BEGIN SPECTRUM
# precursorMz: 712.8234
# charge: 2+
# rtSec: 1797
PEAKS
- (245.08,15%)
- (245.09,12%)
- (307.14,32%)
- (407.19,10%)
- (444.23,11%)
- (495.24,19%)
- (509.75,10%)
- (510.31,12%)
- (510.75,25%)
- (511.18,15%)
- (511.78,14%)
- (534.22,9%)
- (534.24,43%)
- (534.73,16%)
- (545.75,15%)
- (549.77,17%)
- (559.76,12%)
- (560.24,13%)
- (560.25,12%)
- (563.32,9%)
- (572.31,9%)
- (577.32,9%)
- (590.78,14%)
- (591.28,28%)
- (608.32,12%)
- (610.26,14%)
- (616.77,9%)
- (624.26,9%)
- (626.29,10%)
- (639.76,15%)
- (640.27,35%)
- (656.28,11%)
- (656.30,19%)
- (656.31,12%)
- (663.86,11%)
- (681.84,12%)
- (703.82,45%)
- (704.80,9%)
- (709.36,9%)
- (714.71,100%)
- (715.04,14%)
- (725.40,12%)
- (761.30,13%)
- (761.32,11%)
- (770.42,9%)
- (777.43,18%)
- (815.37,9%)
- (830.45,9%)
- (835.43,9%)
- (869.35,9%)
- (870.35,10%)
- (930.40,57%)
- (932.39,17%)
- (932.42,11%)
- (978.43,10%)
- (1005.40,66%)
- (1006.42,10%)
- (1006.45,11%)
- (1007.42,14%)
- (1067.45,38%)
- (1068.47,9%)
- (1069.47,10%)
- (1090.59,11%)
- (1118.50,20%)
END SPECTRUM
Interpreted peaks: 307.14 y2, 815.37 y6, 930.40 y7, 1067.45 y8, 534.24 y8²⁺, 656.30 y10²⁺, 245.09 b2, 495.24 b4, 610.26 b5, 1005.40 b8, 1118.50 b9, 639.76 b10²⁺, 703.82 precursor-H2O²⁺
Putative peptide: (ac)-AMLHDEEHIC(cam)K [99%]
Modified residues: acetylation on the N-terminus and carbamidomethylation on C10
Elemental formula: C59H93N17O20S2
Explained intensity: 35%
Bonds covered: 8 of 10
Protein's organism: Candidatus Lokiarchaeum
Order not fixed by the main ion series: E6-H8

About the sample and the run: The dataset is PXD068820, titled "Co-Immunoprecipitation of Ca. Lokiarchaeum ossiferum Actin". The sample is from Candidatus Lokiarchaeum ossiferum. Sample conditions: material: formaldehyde-crosslinked cell lysate; treatment: anti-Lokiactin antibody pull-down; extract: immunoprecipitation, on-bead digest. The proteins had been digested by trypsin. The spectra were recorded on timsTOF HT.